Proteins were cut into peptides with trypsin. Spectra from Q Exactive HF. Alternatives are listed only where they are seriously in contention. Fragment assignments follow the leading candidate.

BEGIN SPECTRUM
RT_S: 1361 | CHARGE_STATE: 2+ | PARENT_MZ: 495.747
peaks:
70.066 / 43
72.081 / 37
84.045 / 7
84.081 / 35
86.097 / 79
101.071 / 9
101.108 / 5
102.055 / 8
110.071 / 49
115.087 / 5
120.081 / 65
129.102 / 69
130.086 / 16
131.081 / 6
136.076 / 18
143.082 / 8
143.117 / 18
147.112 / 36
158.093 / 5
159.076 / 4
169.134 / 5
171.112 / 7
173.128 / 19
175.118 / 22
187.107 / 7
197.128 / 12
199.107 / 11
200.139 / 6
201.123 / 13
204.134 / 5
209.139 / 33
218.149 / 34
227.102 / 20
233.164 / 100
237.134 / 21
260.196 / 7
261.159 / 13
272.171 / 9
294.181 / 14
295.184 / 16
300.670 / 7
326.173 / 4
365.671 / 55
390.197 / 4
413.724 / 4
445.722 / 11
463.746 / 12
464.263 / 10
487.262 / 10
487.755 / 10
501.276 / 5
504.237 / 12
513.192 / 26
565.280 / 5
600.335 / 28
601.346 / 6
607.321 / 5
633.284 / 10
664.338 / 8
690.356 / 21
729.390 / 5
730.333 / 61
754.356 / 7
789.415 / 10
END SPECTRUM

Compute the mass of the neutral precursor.
With 1.00728 as the proton mass, (m/z − 1.00728) × 2 = 989.479 Da.

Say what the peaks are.
* 147.112 = y1 +K
* 218.149 = y2 +A
* 390.197 = y4 +GD
* 504.237 = y5 +N
* 633.284 = y6 +E
* 730.333 = y7 +P
* 365.671 = y7++
* 261.159 = b2 +FI
* 129.102 = y1-H2O
* 130.086 = y1-NH3
* 200.139 = y2-H2O
* 201.123 = y2-NH3
* 233.164 = a2
* 199.107 = internal-PE-CO
* 227.102 = internal-PE
* 513.192 = internal-PENGD
* 70.066 = imm(P)
* 84.045 = imm(E-H2O)
* 84.081 = imm(K-NH3)
* 86.097 = imm(L/I)
* 101.108 = imm(K)
* 102.055 = imm(E)
* 120.081 = imm(F)

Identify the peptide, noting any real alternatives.
FIPENGDAK - 99%

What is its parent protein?
alpha-glucosidase (A0A7M7GDQ7), residues 102 to 110 (not unique: other genes encoding it, 1).

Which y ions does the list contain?
y1, y2, y4, y5, y6 and y7.

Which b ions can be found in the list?
b2.

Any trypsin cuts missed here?
None present.